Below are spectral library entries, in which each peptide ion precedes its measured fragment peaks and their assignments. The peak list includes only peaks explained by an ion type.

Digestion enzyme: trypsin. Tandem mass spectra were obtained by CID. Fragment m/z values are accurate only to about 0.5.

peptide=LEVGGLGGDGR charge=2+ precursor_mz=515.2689
175.21 9 y1
215.25 11 a2
232.18 16 y2
243.22 26 b2
342.20 13 b3
394.46 29 y9++
404.28 13 y4
461.24 56 y5
462.25 7 y5 13C
506.34 26 prec-H2O++
569.46 20 b6
574.50 11 y6
626.39 7 b7
631.40 16 y7
632.39 7 y7 13C
688.45 55 y8
689.48 15 y8 13C
787.46 100 y9
788.52 32 y9 13C
798.39 8 b9
Match confidence: 0.99